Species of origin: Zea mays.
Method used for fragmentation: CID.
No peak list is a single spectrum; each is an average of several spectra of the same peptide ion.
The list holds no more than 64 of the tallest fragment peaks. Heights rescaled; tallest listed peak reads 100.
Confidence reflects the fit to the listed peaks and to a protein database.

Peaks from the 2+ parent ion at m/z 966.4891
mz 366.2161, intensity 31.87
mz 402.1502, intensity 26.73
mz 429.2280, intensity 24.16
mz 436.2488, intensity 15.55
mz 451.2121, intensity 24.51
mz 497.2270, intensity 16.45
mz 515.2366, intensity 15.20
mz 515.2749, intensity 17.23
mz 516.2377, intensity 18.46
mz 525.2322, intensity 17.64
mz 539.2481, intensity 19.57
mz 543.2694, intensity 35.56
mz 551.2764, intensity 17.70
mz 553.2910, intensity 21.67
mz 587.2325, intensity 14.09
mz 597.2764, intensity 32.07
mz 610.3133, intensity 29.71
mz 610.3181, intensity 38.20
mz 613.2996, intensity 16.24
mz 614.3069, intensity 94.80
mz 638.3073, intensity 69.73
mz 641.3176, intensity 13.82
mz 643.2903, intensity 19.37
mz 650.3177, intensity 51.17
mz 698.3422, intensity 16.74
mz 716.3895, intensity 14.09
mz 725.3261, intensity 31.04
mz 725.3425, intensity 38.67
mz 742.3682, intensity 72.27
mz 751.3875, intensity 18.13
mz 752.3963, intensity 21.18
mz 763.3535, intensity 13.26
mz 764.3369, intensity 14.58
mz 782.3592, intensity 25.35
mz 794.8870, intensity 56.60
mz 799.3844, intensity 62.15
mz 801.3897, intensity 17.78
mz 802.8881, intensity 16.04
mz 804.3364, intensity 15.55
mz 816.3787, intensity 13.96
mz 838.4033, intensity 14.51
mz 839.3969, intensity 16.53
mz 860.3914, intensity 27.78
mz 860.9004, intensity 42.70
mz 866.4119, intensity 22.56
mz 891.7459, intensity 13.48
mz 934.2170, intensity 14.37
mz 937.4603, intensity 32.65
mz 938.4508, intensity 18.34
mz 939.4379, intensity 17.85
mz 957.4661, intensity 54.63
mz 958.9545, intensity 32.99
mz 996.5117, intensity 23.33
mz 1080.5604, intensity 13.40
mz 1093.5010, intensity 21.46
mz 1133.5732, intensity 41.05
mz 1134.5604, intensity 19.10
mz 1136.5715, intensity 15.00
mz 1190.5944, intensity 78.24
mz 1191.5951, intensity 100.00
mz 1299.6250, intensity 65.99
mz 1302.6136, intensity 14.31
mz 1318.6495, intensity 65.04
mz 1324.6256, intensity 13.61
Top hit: LVDTNAQGPVADISDAFAK
Match probability: 0.99
Modifications: none
Formula: C84H134N22O30
Backbone bonds with an ion: 13 of 18
Order not shown by the fragments: L1-V2, P9-V10, A16-K19
Fragment assignments: {"436.25": "y4", "551.28": "y5", "638.31": "y6", "751.39": "y7", "866.41": "y8", "937.46": "y9", "1133.57": "y11", "1190.59": "y12", "1318.65": "y13", "802.89": "y16²⁺", "860.39": "y17²⁺", "429.23": "b4", "543.27": "b5", "614.31": "b6", "742.37": "b7", "799.38": "b8", "597.28": "b6-NH3", "725.34": "b7-NH3", "782.36": "b8-NH3", "515.27": "a5", "957.47": "prec-H2O²⁺", "402.15": "int. DTNA", "860.90": "y17²⁺ M+1", "938.45": "y9 M+1", "1134.56": "y11 M+1", "1191.60": "y12 M+1"}